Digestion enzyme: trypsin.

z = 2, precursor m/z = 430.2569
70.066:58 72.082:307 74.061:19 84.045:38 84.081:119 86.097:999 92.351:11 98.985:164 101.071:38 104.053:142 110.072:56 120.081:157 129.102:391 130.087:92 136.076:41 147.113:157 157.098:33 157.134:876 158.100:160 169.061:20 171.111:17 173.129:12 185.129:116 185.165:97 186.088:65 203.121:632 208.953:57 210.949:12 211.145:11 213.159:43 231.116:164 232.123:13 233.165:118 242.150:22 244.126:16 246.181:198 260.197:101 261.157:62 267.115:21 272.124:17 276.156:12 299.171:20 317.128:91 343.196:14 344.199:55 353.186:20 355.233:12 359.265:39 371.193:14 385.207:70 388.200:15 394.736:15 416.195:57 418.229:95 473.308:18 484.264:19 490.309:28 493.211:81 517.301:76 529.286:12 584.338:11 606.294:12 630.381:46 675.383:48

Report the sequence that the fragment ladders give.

The precursor at m/z 430.2569, charge 2+, has a neutral mass of 858.499 Da.

y ladder, read from the C-terminal end, beginning with water plus a proton (19.018):
y1 147.113: +128.095 = K
y2 260.197: +113.084 = L/I
y3 359.265: +99.068 = V
y4 490.309: +131.044 = M
y6 675.383: +185.074 = a gap consistent with A + N, or G + Q
From the last y ion to the whole peptide (MH+): 184.12 = a gap consistent with A + L/I

With a proton (1.007) as the starting point, the b ladder from the N-terminus reads:
b2 185.129: +184.122 = a gap consistent with A + L/I
b3 242.150: +57.021 = G

Given the precursor mass, the b ion at 242.150 and the y ion at 490.309 break bonds that are 128.05 apart: Q

Sequence with mass gaps: (184.122 Da)GQMVLK. I and L are not distinguished.

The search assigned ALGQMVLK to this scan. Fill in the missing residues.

Gap 184.122 -> AL (184.121)
The peptide's calculated mass is 858.500 Da.

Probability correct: 99%
Matched peaks:
72.082 → immonium V
84.045 → immonium Q-NH3
84.081 → immonium K-NH3
86.097 → immonium L/I
101.071 → immonium Q
104.053 → immonium M
129.102 → y1-H2O
130.087 → y1-NH3
147.113 → y1
157.134 → a2
171.111 → internal LG
185.129 → b2
185.165 → internal VL-CO
186.088 → internal GQ
203.121 → internal MV-CO
213.159 → internal VL
231.116 → internal MV
242.150 → b3
260.197 → y2
299.171 → internal LGQ
317.128 → internal GQM
344.199 → internal MVL
353.186 → b4-NH3
359.265 → y3
394.736 → y7++
416.195 → internal GQMV
490.309 → y4
675.383 → y6